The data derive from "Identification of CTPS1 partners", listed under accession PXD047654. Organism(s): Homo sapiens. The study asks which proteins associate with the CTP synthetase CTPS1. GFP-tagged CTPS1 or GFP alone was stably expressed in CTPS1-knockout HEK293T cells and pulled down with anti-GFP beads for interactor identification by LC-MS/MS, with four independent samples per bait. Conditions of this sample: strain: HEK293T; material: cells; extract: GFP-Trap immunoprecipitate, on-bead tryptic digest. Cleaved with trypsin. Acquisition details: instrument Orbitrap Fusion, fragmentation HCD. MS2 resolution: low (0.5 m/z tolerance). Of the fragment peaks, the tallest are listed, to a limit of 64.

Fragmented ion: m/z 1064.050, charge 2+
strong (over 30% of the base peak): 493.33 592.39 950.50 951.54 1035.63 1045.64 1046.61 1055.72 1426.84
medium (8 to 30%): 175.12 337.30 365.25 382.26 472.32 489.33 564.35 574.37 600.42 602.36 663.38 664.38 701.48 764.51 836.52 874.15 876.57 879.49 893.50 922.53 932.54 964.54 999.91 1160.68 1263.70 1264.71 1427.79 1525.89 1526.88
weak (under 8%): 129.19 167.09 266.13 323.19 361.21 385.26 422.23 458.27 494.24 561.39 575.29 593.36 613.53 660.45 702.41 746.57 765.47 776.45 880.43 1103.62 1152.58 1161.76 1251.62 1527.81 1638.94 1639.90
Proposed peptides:
- KSSGEIVYCGQVFEKSPLR [high, 99%]
Backbone bonds with an ion: 12 of 18; Source protein: Large ribosomal subunit protein eL20 (RPL18A, Q02543); Observed mass: 2126.085 Da
Marked peaks: 175.12 [y1], 385.26 [y3], 472.32 [y4], 600.42 [y5], 876.57 [y7], 1103.62 [y9], 1160.68 [y10], 1263.70 [y11], 1426.84 [y12], 1525.89 [y13], 489.33 [b5], 602.36 [b6], 701.48 [b7], 1152.58 [b11], 1251.62 [b12], 1527.81 [b14], 764.51 [b14²⁺], 950.50 [b9-NH3], 574.37 [a6], 836.52 [a8], 702.41 [b7 iso1], 951.54 [b9-NH3 iso1], 1161.76 [y10 iso1], 1264.71 [y11 iso1], 1427.79 [y12 iso1], 1526.88 [y13 iso1]